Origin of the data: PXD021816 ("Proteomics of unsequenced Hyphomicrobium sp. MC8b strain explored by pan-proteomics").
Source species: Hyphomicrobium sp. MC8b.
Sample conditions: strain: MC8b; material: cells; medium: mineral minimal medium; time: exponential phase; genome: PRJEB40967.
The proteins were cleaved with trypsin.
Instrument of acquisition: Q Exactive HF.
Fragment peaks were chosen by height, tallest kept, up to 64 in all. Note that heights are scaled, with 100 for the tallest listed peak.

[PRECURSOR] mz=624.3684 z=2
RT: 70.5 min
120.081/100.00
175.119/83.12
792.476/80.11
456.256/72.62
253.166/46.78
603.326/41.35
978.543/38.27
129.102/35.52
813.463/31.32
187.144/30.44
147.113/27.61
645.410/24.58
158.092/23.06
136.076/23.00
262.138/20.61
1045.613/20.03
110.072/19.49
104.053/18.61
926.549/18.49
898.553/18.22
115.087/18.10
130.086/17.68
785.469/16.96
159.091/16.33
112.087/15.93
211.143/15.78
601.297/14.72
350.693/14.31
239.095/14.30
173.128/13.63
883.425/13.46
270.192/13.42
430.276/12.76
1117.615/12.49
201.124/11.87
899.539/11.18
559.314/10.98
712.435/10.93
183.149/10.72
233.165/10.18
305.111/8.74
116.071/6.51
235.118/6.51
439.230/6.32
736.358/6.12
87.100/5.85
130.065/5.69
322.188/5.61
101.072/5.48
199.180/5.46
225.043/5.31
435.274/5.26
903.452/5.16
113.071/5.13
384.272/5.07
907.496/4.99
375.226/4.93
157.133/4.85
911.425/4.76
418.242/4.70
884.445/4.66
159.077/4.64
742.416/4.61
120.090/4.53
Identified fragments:
  175.119 y1 +R
  322.188 y2 +F
  435.274 y3 +L
  645.410 y5 +PI
  792.476 y6 +F
  907.496 y7 +D
  978.543 y8 +A
  270.192 b2 +IR
  456.256 b4 +AD
  603.326 b5 +F
  350.693 b6++ +P
  813.463 b7 +I
  926.549 b8 +L
  158.092 y1-NH3
  418.242 y3-NH3
  1117.615 y9-NH3
  559.314 y9-NH3++
  253.166 b2-NH3
  439.230 b4-NH3
  785.469 a7
  898.553 a8
  183.149 int(PI-CO)
  211.143 int(PI)
  112.087 immonium R-NH3
  120.081 immonium F
Candidates, best first:
* IRADFPILFR [99%]
Monoisotopic mass: 1246.7186 Da; Share of listed intensity explained: 61%; Cleavages seen: 8 of 9; Order not fixed by the main ion series: I1-R2